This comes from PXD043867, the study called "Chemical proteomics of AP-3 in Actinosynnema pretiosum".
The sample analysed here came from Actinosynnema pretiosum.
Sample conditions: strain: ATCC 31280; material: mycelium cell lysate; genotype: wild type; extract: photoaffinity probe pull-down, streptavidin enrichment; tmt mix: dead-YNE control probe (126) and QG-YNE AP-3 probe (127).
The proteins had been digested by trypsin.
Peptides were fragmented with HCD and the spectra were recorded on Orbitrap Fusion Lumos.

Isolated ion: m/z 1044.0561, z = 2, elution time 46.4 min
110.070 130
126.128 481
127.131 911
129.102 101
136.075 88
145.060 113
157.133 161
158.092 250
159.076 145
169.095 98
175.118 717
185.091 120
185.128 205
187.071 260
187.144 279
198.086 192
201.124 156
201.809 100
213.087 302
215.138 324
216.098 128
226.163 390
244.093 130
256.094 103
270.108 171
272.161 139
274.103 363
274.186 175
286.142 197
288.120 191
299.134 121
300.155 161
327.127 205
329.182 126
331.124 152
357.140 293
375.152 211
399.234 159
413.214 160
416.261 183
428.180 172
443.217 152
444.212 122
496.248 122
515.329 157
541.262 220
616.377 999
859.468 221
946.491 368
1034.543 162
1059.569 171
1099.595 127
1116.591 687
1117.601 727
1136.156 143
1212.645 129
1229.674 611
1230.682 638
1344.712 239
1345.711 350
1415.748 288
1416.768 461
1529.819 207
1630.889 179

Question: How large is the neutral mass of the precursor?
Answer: 2086.098 Da, where the mass equals 2 times (m/z − 1.00728).

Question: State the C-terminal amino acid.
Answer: It is arginine (R).

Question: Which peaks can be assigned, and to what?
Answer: 175.118 = y1 +R, 416.261 = y3 +QL, 515.329 = y4 +V, 616.377 = y5 +T, 859.468 = y7 +QD, 946.491 = y8 +S, 1059.569 = y9 +L, 1116.591 = y10 +G, 1229.674 = y11 +L, 1344.712 = y12 +D, 1415.748 = y13 +A, 185.128 = b2 +IA, 272.161 = b3 +S, 329.182 = b4 +G, 158.092 = y1-NH3, 399.234 = y3-NH3, 1212.645 = y11-NH3, 541.262 = b6-H2O, 157.133 = a2, 198.086 = int ASG-H2O, 216.098 = int ASG, 256.094 = int SGE-H2O, 270.108 = int GET-H2O, 274.103 = int SGE, 286.142 = int DLG, 288.120 = int GET, 300.155 = int LAD, 331.124 = int SQD, 375.152 = int SGET, 1117.601 = y10 M+1, 1230.682 = y11 M+1, 1345.711 = y12 M+1

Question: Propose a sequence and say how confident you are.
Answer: IASGETLADLGLSQDTVQLR
Est. probability: 99%

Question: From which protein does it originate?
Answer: Pyruvate carboxylase (KCV87_26065, A0AA45R2K7), residues 315 to 334.